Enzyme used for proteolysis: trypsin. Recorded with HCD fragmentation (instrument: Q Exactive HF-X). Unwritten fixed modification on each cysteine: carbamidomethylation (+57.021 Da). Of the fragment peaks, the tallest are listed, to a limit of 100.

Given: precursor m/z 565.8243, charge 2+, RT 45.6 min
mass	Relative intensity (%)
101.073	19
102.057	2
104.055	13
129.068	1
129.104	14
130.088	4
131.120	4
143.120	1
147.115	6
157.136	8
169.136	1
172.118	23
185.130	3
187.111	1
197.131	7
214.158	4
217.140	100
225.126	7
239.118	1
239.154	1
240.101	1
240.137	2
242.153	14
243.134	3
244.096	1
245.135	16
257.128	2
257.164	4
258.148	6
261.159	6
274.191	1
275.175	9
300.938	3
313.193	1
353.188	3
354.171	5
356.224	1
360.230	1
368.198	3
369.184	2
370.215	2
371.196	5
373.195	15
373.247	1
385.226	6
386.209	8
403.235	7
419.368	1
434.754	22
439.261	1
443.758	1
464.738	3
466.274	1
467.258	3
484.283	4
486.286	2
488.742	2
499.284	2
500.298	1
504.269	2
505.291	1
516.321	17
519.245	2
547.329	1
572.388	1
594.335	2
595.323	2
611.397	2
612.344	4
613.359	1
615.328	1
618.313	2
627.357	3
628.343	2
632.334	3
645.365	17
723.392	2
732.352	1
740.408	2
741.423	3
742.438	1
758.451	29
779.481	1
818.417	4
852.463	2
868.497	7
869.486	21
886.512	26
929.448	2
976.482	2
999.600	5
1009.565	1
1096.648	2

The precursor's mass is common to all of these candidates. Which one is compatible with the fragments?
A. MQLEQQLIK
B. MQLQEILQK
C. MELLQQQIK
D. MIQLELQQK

MIQLELQQK, option D.

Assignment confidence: near certain, 99%
Assignments:
y1 147.115
y2 275.175
y3 403.235
y4 516.321
y5 645.365
y6 758.451
y7 886.512
y7++ 443.758
y8 999.600
y8++ 500.298
b2 245.135
b3 373.195
b4 486.286
b5 615.328
y1-H2O 129.104
y1-NH3 130.088
y2-H2O 257.164
y2-NH3 258.148
y3-H2O 385.226
y3-NH3 386.209
y5-H2O 627.357
y5-NH3 628.343
y6-NH3 741.423
y7-H2O 868.497
y7-NH3 869.486
y7-H2O++ 434.754
a2 217.140
internal IQ-CO 214.158
internal IQ 242.153
internal QQ 257.128
internal QLE-H2O 353.188
internal LEL 356.224
internal LQQ 370.215
internal QLE 371.196
internal IQLE 484.283
Imm-Q 101.073
Imm-E 102.057
Imm-M 104.055
Likely co-fragmented peptide: AIQWLEENK (2+, m/z 565.80): b2 185.130, y2 261.159, b3 313.193, y4 519.245, y5 632.334, y6 818.417